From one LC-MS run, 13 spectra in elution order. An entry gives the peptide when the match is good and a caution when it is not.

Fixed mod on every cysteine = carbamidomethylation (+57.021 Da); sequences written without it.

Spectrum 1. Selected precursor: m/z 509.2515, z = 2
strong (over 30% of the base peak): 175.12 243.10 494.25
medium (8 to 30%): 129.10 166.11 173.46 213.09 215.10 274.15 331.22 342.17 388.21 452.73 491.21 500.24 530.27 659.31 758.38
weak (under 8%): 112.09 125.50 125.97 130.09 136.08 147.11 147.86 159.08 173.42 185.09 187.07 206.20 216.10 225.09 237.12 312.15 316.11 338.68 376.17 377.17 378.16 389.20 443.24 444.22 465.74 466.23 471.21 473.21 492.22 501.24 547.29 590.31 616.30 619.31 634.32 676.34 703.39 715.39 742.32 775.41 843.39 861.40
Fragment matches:
y1 +R 175.12
y2 +R 331.22
y4 +SE 547.29
y4++ 274.15
y5 +E 676.34
y5++ 338.68
y6 +V 775.41
y6++ 388.21
y7++ +E 452.73
b2 +[Delta:H(2)C(2)]-SE 243.10
b3 +V 342.17
b4 +E 471.21
b7 +SER 843.39
y3-NH3 443.24
y4-NH3 530.27
y5-NH3 659.31
y6-NH3 758.38
b2-H2O 225.09
a2 215.10
parent-H2O++ 500.24
R-NH3 immonium 112.09
Putative IDs:
1) [Delta:H(2)C(2)]-SEVESERR (0.85)
Protein: Peptide chain release factor 1 (prfA, Q8R5W0)
Precursor neutral mass: 1016.488 Da
Order not fixed by the main ion series: S5-E6

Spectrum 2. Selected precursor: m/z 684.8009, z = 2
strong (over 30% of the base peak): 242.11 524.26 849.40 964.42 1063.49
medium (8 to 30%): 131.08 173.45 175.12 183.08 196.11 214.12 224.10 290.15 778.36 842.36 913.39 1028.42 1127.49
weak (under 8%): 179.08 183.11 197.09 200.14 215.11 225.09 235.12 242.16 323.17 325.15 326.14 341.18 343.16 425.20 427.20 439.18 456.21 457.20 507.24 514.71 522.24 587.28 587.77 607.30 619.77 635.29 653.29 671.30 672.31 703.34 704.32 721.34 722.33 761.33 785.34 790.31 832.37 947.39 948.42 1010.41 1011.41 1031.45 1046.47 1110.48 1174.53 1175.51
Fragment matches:
y1 +R 175.12
y2 +D 290.15
y3 +H 427.20
y4 +P 524.26
y5 +M[Oxidation] 671.30
y6 +N 785.34
y7 +G 842.36
y8 +A 913.39
y8++ 457.20
y9 +D 1028.42
y9++ 514.71
y10 +V 1127.49
b2 +[Acetyl]-AQ 242.11
b3 +V 341.18
b4 +D 456.21
y4-NH3 507.24
y5-CH4SO 607.30
y6-CH4SO 721.34
y7-CH4SO 778.36
y8-CH4SO 849.40
y9-CH4SO 964.42
y9-H2O 1010.41
y9-NH3 1011.41
y10-CH4SO 1063.49
y11-NH3++ 619.77
b2-H2O 224.10
b3-H2O 323.17
b4-NH3 439.18
a2 214.12
internal-PH 235.12
Putative IDs:
1) [Acetyl]-AQVDAGNM[Oxidation]PHDR (0.75)
Precursor neutral mass: 1367.587 Da

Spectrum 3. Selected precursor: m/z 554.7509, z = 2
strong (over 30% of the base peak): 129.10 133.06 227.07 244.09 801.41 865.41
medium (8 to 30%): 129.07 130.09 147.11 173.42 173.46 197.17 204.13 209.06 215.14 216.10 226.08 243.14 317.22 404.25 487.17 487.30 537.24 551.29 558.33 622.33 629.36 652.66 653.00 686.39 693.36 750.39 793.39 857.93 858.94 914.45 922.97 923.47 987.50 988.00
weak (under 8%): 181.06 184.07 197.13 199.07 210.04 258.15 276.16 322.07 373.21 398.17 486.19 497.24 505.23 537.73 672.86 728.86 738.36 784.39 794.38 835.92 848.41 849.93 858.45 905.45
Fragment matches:
y1 +K 147.11
y2 +G 204.13
y3 +L 317.22
y4 +S 404.25
y5 +M[Oxidation] 551.29
y6 +A 622.33
y7 +A 693.36
y8 +G 750.39
y9 +N[Deamidated] 865.41
y10++ +Q 497.24
b2 +DQ 244.09
y1-H2O 129.10
y1-NH3 130.09
y6-CH4SO 558.33
y7-CH4SO 629.36
y8-CH4SO 686.39
y9-CH4SO 801.41
b2-H2O 226.08
b2-NH3 227.07
a2 216.10
internal-SLG 258.15
Putative IDs:
1) DQN[Deamidated]GAAM[Oxidation]SLGK (0.99)
Protein: Formate acetyltransferase (pflB, D5RDZ7)
Precursor neutral mass: 1107.487 Da
Order not fixed by the main ion series: none

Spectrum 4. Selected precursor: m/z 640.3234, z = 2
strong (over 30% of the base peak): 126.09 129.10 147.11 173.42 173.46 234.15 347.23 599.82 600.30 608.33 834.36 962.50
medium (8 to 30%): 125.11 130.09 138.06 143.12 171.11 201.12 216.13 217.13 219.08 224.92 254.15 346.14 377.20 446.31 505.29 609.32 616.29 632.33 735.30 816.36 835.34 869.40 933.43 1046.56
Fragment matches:
y1 +K 147.11
y2 +S 234.15
y3 +L 347.23
y4 +V 446.31
y8 962.50
b1 +[Acetyl]-K 171.11
b6 834.36
b7 +V 933.43
y1-H2O 129.10
y1-NH3 130.09
y2-H2O 216.13
b2-CH4SO 254.15
a1 143.12
parent-CH4SO++ 608.33
internal-LS 201.12
Putative IDs:
1) [Acetyl]-KM[Oxidation]ECQVVLSK (0.90)
Protein: Oxidoreductase, NAD-binding domain protein (wlbA, D5RFG6)
Precursor neutral mass: 1278.632 Da
Order not fixed by the main ion series: E3-V6

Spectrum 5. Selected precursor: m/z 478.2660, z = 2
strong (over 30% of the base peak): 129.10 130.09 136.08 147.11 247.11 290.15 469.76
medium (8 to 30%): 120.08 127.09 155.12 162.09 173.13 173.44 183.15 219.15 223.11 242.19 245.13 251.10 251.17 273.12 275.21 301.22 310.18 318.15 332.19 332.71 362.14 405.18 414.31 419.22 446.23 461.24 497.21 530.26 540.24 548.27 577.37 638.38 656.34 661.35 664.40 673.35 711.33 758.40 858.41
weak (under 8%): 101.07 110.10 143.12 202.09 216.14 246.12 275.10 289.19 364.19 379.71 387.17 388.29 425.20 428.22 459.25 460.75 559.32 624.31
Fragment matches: no ion series assigned
Putative IDs: none found
Precursor neutral mass: 954.517 Da

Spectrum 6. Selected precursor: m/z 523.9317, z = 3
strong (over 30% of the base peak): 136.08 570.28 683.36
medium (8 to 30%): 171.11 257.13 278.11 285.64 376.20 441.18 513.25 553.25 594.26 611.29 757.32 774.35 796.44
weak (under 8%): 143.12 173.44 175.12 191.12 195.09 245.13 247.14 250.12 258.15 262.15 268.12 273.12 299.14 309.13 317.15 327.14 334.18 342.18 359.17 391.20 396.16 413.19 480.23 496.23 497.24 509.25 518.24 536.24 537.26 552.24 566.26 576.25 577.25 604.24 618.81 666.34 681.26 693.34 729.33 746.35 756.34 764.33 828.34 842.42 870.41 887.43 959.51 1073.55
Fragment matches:
y1 +R 175.12
y2 +S 262.15
y3 +N 376.20
y4 +H 513.25
y4++ 257.13
y5 +G 570.28
y5++ 285.64
y6 +I 683.36
y6++ 342.18
y7 +L 796.44
y8 +Y 959.51
y9 +N 1073.55
y10++ +Y 618.81
b1 +[Acetyl]-K 171.11
b2 +Y 334.18
b3 +Y 497.24
b4 +N 611.29
b5 +Y 774.35
b6 +L 887.43
y2-NH3 245.13
y3-NH3 359.17
y4-NH3 496.23
y5-NH3 553.25
y6-NH3 666.34
b2-NH3 317.15
b4-NH3 594.26
b5-H2O 756.34
b5-NH3 757.32
b6-NH3 870.41
a1 143.12
a5 746.35
internal-GH 195.09
internal-YN-CO 250.12
internal-YN 278.11
internal-YY-CO 299.14
internal-GHN 309.13
internal-YY 327.14
internal-NYL 391.20
internal-GHNS 396.16
internal-YYN 441.18
internal-YYNY 604.24
Y immonium 136.08
Putative IDs:
1) [Acetyl]-KYYNYLIGHNSR (0.90)
Protein: DegT/DnrJ/EryC1/StrS aminotransferase family protein (degT, D5RFH1)
Precursor neutral mass: 1568.773 Da
Order not fixed by the main ion series: none

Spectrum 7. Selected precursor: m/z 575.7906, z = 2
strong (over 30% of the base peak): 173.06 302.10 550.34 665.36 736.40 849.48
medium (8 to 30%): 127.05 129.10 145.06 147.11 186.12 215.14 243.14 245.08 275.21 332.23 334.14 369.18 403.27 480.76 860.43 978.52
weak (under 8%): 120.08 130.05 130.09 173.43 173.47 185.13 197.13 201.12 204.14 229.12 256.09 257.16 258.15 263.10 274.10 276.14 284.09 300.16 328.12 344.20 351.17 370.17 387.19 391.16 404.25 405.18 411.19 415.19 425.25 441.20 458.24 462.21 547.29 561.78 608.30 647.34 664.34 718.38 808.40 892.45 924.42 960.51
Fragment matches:
y1 +K 147.11
y2 +K 275.21
y3 +G 332.23
y4 +A 403.27
y5 +F 550.34
y6 +D 665.36
y7 +A 736.40
y8 +L 849.48
y8++ 425.25
y9 +E 978.52
b2 +GD 173.06
b3 +E 302.10
b4 +L 415.19
y1-H2O 129.10
y1-NH3 130.09
y7-H2O 718.38
y9-H2O++ 480.76
b3-H2O 284.09
a2 145.06
a3 274.10
a4 387.19
internal-LA 185.13
internal-GK 186.12
internal-EL-CO 215.14
internal-EL 243.14
internal-DE 245.08
internal-AGK 257.16
internal-DF 263.10
internal-LAD 300.16
internal-ADF 334.14
internal-DFAG 391.16
internal-ADFA 405.18
F immonium 120.08
Putative IDs:
1) GDELADFAGKK (0.99)
Protein: Electron transfer flavoprotein FAD-binding domain protein (etfA, D5RDU7)
Precursor neutral mass: 1149.567 Da
Specificity: one end was not made by the enzyme
Order not fixed by the main ion series: G1-D2

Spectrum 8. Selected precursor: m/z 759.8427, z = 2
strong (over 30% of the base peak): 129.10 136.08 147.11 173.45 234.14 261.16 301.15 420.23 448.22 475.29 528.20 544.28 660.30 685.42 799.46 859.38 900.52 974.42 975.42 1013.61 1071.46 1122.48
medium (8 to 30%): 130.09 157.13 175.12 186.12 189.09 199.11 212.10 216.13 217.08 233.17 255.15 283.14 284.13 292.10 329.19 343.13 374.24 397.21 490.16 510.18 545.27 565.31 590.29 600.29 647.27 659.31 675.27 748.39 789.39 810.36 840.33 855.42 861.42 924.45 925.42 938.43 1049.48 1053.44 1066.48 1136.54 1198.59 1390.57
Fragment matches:
y1 +K 147.11
y2 +S 234.14
y3 +Y 397.21
y4 +F 544.28
y5 +D 659.31
y7 +AE 859.38
y8 +N[Deamidated] 974.42
y9 +P 1071.46
y12 +GDF 1390.57
b2 +KG 186.12
b3 +D 301.15
b4 +F 448.22
b5 +P 545.27
b6 +N[Deamidated] 660.30
b9 +AED 975.42
b10 +F 1122.48
y1-H2O 129.10
y1-NH3 130.09
y2-H2O 216.13
y9-H2O 1053.44
b3-H2O 283.14
b3-NH3 284.13
a4 420.23
Y immonium 136.08
Putative IDs:
1) KGDFPN[Deamidated]AEDFYSK (0.99)
Protein: UDP-4-keto-6-deoxy-N-acetylglucosamine 4-aminotransferase (pseC, D5RFF7)
Precursor neutral mass: 1517.671 Da
Order not fixed by the main ion series: A7-E8

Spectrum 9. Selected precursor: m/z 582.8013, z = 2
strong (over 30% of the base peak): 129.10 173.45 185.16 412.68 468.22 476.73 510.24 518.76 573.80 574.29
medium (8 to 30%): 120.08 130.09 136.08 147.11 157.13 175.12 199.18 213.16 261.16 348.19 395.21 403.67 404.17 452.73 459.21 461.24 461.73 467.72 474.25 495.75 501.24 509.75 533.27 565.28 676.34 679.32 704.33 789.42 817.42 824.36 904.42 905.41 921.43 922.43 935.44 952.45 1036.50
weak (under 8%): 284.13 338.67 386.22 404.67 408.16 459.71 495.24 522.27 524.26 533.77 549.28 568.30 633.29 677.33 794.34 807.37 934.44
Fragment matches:
y1 +K 147.11
y2 +N 261.16
y3 +S 348.19
y9 952.45
y9++ 476.73
y10++ +L 533.27
b2 +VL 213.16
b6 633.29
b7 +A 704.33
b8 +I 817.42
y1-H2O 129.10
y1-NH3 130.09
y9-H2O 934.44
y9-H2O++ 467.72
y9-NH3++ 468.22
y10-H2O++ 524.26
a2 185.16
a7 676.34
a8 789.42
parent-H2O++ 573.80
parent-NH3++ 574.29
y9-H2O isotope 935.44
Putative IDs:
1) VLPGVEAISNK with a calcium ion in place of two protons (+37.947 Da); the site is not settled (0.90)
Protein: Phosphoglycerate kinase (pgk, Q8RFN7)
Precursor neutral mass: 1163.588 Da

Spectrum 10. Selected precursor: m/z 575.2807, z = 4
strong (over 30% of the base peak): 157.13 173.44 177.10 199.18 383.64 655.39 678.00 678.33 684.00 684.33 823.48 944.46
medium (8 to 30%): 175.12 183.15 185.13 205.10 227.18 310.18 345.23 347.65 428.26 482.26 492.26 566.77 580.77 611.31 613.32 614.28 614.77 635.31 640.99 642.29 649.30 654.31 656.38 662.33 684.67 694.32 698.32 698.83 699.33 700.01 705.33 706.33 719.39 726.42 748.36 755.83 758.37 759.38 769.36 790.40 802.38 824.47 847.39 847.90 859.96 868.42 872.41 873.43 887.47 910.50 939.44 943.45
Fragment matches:
y1 +R 175.12
y3 +GI 345.23
y4 +M[Oxidation] 492.26
y6 +NL 719.39
y8 +PA 887.47
y19+++ 705.33
b2 +AI 185.13
b12++ 649.30
b13++ +N 706.33
b16++ +PAN 847.39
y4-CH4SO 428.26
y6-CH4SO 655.39
y7-CH4SO 726.42
y8-CH4SO 823.48
a2 157.13
Putative IDs:
1) AIEANNDLAPLHNPANLM[Oxidation]GIR and a calcium ion in place of two protons (+37.947 Da), position not fixed by the fragments (0.40)
Precursor neutral mass: 2297.094 Da

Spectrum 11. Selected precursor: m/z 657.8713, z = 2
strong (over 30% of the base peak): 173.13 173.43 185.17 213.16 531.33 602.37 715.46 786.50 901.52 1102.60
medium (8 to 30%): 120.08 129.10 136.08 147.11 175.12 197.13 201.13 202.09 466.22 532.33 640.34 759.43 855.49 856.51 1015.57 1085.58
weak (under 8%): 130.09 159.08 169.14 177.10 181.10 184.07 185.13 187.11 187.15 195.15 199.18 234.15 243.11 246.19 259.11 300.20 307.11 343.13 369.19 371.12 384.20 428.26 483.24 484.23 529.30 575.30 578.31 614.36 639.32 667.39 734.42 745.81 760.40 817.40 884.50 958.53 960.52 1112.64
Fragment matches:
y1 +R 175.12
y5 531.33
y6 +A 602.37
y7 +L 715.46
y8 +A 786.50
y9 +N[Deamidated] 901.52
y10 +N 1015.57
y11 +S 1102.60
b2 +LV 213.16
b3 +S 300.20
y9-NH3 884.50
y11-NH3 1085.58
b2-H2O 195.15
a2 185.17
internal-SN-H2O 184.07
internal-AL 185.13
internal-VS 187.11
internal-SN 202.09
Putative IDs:
1) LVSNN[Deamidated]ALAGSVLR (0.99)
Protein: N-acetylglucosamine-6-phosphate deacetylase (nagA, D5RCG4)
Precursor neutral mass: 1313.728 Da
Order not fixed by the main ion series: L1-V2, G9-L12

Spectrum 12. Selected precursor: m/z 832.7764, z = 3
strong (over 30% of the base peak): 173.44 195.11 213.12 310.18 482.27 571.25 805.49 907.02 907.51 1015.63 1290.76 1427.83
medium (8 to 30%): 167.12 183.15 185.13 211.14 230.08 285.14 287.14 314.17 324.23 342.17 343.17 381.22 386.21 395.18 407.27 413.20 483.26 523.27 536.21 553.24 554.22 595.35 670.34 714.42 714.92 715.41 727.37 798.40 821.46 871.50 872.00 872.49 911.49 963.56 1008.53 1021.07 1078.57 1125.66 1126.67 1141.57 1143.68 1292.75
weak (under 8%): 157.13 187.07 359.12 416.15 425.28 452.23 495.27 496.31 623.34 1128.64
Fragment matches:
y2 +YK 310.18
y3 +A 381.22
y4 +T 482.27
y5 +L 595.35
y7 +PL 805.49
y9 +PL 1015.63
y10 +Q 1143.68
y11 +F 1290.76
y12 +H 1427.83
y12++ 714.42
y15++ +TNV 871.50
y16++ +A 907.02
y17++ +I 963.56
y18++ +D 1021.07
b2 +[Acetyl]-LG 213.12
b3 +E 342.17
b5 +ND 571.25
y10-H2O 1125.66
y10-NH3 1126.67
b2-H2O 195.11
b5-H2O 553.24
b5-NH3 554.22
a2 185.13
a3 314.17
internal-GE 187.07
internal-PL 211.14
internal-ND 230.08
internal-HF 285.14
internal-ATN 287.14
internal-LPL 324.23
internal-NDI 343.17
internal-END 359.12
internal-ATNV 386.21
internal-HFQ 413.20
internal-PLLT 425.28
internal-TNVH 452.23
y12++ isotope 714.92
y15++ isotope 872.00
y16++ isotope 907.51
Putative IDs:
1) [Acetyl]-LGENDIATNVHFQPLPLLTAYK (0.80)
Precursor neutral mass: 2495.307 Da

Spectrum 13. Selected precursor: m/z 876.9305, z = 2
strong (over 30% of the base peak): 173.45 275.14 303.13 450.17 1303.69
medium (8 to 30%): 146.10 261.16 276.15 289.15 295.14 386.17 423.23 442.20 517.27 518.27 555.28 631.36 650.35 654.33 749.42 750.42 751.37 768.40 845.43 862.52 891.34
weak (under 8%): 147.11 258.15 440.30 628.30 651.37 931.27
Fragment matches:
y1 +K 147.11
y3 +FE 423.23
y5 +NI 650.35
y6 +V 749.42
y7 +L 862.52
y11 1303.69
b2 +[Delta:H(2)C(2)]-FE 303.13
b3 +M[Oxidation] 450.17
b7 891.34
y2-H2O 258.15
b3-CH4SO 386.17
a1 146.10
a2 275.14
internal-IF 261.16
internal-PSQEL 555.28
Putative IDs:
1) [Delta:H(2)C(2)]-FEM[Oxidation]PSQELVNIFEK (0.90)
Protein: DNA polymerase III, beta subunit (dnaN, D5RFT5)
Precursor neutral mass: 1751.846 Da
Order not fixed by the main ion series: F1-E2, P4-E7, N10-I11, F12-E13

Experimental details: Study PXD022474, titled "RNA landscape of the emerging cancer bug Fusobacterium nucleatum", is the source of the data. Sample: Fusobacterium nucleatum subsp. nucleatum ATCC 23726. The study maps the RNA landscape of Fusobacterium nucleatum and tests the regulatory sRNA FoxI by proteomics. Total protein or outer membrane fractions were analysed from bacteria carrying an empty vector, a FoxI overexpression plasmid, or a plasmid expressing the mutant FoxI-3C, with a gel region of interest analysed. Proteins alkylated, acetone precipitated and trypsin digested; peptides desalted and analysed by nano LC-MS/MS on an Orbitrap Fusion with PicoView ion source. Experimental condition: strain: ATCC 23726. The digestion used trypsin. The instrument in this experiment was Orbitrap Fusion; ions were fragmented by HCD.